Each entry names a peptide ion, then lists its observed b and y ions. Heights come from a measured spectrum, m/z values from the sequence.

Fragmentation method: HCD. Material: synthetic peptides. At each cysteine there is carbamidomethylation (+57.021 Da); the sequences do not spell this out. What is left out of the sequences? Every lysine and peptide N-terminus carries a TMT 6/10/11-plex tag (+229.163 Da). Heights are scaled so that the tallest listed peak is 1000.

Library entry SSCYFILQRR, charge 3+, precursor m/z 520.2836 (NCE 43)
175.119 : 1000 y1
286.685 : 60 y4^2+
317.202 : 120 b1
331.220 : 60 y2
404.234 : 310 b2
416.761 : 50 y6^2+
459.279 : 70 y3
498.293 : 50 y7^2+
564.265 : 870 b3
572.363 : 100 y4
621.824 : 50 y9^2+
685.447 : 60 y5
727.328 : 440 b4
832.515 : 30 y6
874.397 : 160 b5
987.481 : 40 b6
1228.623 : 30 b8

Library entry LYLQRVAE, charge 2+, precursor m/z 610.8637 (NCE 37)
148.060 : 210 y1
219.098 : 360 y2
318.166 : 30 y3
343.254 : 700 b1
452.284 : 1000 b5^2+
474.267 : 130 y4
501.819 : 270 b6^2+
506.318 : 860 b2
537.337 : 370 b7^2+
619.402 : 940 b3
715.410 : 270 y6
747.460 : 310 b4
878.473 : 700 y7

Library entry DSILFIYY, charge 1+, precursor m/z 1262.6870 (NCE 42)
345.197 : 380 b1
432.229 : 1000 b2
545.313 : 740 b3
658.397 : 470 b4
805.466 : 90 b5

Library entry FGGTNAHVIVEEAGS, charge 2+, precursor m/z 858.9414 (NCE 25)
363.151 : 30 y4
377.239 : 20 b1
457.738 : 260 b7^2+
492.194 : 50 y5
507.272 : 590 b8^2+
563.814 : 680 b9^2+
591.262 : 80 y6
613.348 : 640 b10^2+
677.869 : 570 b11^2+
704.346 : 70 y7
706.372 : 20 b5
742.391 : 1000 b12^2+
777.409 : 90 b6
777.909 : 960 b13^2+
803.415 : 20 y8
806.420 : 470 b14^2+
914.468 : 100 b7
940.473 : 20 y9
1013.537 : 150 b8
1126.621 : 110 b9
1225.689 : 50 b10
1354.732 : 10 b11

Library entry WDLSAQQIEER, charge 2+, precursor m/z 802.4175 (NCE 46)
175.119 : 680 y1
304.162 : 450 y2
416.250 : 200 b1
433.204 : 50 y3
531.276 : 1000 b2
546.288 : 50 y4
644.361 : 300 b3
674.347 : 30 y5
731.393 : 410 b4
873.442 : 30 y7
930.488 : 100 b6
960.474 : 40 y8
1058.547 : 20 b7
1073.559 : 70 y9
1188.585 : 30 y10

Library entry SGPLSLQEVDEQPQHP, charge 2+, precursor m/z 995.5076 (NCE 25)
253.130 : 110 y2
317.202 : 20 b1
374.224 : 20 b2
381.188 : 10 y3
478.241 : 220 y4
584.361 : 40 b4
606.299 : 30 y5
671.393 : 30 b5
735.342 : 90 y6
784.477 : 40 b6
850.369 : 30 y7
912.535 : 40 b7
937.976 : 1000 b15^2+
949.437 : 20 y8
1041.578 : 50 b8
1078.480 : 10 y9
1140.646 : 60 b9
1255.673 : 150 b10
1384.716 : 70 b11
1512.774 : 210 b12
1737.886 : 50 b14

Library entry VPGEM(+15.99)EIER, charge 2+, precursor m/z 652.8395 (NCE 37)
175.119 : 385 y1
304.162 : 36 y2
329.239 : 1000 b1
417.246 : 145 y3
426.291 : 12 b2
483.313 : 24 b3
488.724 : 48 y8^2+
546.288 : 48 y4
612.355 : 145 b4
693.324 : 24 y5
759.391 : 24 b5
879.388 : 24 y7
888.433 : 48 b6
976.440 : 181 y8
1130.560 : 12 b8

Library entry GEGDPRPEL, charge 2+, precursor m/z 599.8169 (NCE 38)
358.197 : 60 y3
416.234 : 30 b2
421.222 : 10 b6^2+
473.256 : 20 b3
588.283 : 1000 b4
611.351 : 880 y5

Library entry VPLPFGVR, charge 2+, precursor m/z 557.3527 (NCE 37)
175.119 : 170 y1
288.169 : 10 y5^2+
329.239 : 500 b1
331.209 : 20 y3
426.291 : 20 b2
539.375 : 220 b3
575.330 : 100 y5
688.414 : 20 y6
783.497 : 40 b5
785.467 : 1000 y7
840.518 : 110 b6
939.586 : 40 b7

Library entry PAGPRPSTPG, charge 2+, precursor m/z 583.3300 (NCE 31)
173.092 : 1000 y2
274.140 : 70 y3
354.721 : 420 b5^2+
398.260 : 330 b2
446.764 : 120 b7^2+
455.282 : 240 b3
458.225 : 130 y5
497.288 : 560 b8^2+
708.435 : 170 b5
711.378 : 180 y7
768.400 : 310 y8
839.437 : 130 y9
993.568 : 250 b8